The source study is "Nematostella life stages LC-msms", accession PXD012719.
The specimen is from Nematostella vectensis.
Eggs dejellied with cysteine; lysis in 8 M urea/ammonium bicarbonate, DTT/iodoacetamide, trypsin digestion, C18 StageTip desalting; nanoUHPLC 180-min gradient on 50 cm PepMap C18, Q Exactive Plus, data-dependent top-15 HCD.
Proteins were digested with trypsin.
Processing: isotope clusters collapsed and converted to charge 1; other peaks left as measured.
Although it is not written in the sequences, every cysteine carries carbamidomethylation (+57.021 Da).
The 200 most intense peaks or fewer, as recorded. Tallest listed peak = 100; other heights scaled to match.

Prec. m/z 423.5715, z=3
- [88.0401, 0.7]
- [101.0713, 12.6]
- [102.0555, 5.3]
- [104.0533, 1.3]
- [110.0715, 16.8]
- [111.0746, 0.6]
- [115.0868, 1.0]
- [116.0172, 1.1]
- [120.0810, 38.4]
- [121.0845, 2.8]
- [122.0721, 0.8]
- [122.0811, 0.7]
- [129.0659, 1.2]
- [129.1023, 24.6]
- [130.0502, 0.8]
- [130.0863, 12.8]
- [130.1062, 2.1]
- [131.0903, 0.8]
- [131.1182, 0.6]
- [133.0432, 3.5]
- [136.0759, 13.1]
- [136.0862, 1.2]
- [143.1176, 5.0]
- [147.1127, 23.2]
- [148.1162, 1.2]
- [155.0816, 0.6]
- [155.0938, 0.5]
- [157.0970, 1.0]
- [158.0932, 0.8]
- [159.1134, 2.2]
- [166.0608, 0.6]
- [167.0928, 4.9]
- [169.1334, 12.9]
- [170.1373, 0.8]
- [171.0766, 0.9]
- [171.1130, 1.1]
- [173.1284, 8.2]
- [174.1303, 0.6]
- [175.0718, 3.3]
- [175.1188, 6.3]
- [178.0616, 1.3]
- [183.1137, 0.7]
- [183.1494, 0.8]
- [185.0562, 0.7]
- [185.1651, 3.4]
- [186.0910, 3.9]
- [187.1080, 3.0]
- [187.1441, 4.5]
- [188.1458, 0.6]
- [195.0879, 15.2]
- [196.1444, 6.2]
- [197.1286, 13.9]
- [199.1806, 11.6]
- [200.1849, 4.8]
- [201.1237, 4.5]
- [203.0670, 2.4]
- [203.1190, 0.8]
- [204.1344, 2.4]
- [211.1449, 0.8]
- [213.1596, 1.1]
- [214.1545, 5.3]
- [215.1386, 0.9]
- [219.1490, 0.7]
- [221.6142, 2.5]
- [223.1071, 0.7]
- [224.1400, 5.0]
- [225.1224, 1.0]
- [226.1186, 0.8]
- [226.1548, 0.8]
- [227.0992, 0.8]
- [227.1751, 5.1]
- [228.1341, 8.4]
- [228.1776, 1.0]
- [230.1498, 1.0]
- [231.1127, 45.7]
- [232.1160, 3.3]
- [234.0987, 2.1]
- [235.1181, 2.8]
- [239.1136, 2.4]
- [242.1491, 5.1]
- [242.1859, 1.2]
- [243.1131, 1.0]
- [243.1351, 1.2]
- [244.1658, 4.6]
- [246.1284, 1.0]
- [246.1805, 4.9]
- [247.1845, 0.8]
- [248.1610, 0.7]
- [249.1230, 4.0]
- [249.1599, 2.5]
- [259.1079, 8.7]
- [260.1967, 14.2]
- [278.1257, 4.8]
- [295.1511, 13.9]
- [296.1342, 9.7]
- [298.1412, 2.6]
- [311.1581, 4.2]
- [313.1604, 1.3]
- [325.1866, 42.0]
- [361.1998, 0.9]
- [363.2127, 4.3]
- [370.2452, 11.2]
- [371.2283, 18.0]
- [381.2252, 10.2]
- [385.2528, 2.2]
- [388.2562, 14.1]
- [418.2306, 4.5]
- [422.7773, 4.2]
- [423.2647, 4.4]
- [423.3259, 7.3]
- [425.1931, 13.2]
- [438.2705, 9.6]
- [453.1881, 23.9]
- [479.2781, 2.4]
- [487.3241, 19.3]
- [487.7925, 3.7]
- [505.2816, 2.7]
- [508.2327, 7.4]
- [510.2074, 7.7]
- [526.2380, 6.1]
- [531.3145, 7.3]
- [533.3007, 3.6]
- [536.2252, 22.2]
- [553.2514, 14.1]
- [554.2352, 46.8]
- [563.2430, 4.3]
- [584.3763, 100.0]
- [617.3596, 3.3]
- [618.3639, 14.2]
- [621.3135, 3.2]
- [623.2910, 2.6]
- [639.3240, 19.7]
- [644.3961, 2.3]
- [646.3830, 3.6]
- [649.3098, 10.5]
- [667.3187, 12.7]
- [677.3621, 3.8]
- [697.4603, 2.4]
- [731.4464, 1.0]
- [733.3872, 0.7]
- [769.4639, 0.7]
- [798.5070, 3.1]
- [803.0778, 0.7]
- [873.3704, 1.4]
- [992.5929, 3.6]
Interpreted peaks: 101.0713: immonium Q | 102.0555: a1 | 110.0715: immonium H | 111.0746: immonium H M+1 | 120.0810: immonium F | 121.0845: immonium F M+1 | 129.1023: y1-H2O | 130.0863: y1-NH3 | 130.1062: y1-H2O M+1 | 131.0903: y1-NH3 M+1 | 147.1127: y1 | 148.1162: y1 M+1 | 167.0928: int(GH-CO) | 169.1334: int(PV-CO) | 170.1373: int(PV-CO) M+1 | 183.1494: int(LP-CO) | 187.1441: int(TL-CO) | 188.1458: int(TL-CO) M+1 | 195.0879: int(GH) | 197.1286: int(PV) | 211.1449: int(LP) | 214.1545: int(QI-CO) | 215.1386: int(TL) | 227.0992: b4-H2O++ | 228.1341: int(VQ) | 239.1136: int(HT) | 242.1491: int(QI) | 242.1859: y2-H2O | 244.1658: y4++ | 249.1230: a2 | 259.1079: b2-H2O | 260.1967: y2 | 278.1257: int(GHT-H2O) | 296.1342: int(GHT) | 325.1866: int(PVQ) | 370.2452: y3-H2O | 371.2283: y3-NH3 | 388.2562: y3 | 438.2705: int(LPVQ) | 453.1881: b4-H2O | 487.3241: y4 | 487.7925: y9-H2O++ | 554.2352: b5-H2O | 584.3763: y5 | 667.3187: b6-H2O | 697.4603: y6 | 798.5070: y7 | 992.5929: y9
First choice: EFGHTLPVQIK
ID confidence: very strong, 99%
Modifications: none | Chemical formula: C59H93N15O16 | Calculated mass: 1267.6925 Da | Share of listed intensity explained: 59% | Precursor neutral mass: 1267.693 Da | Order not fixed by the main ion series: E1-F2, G3-H4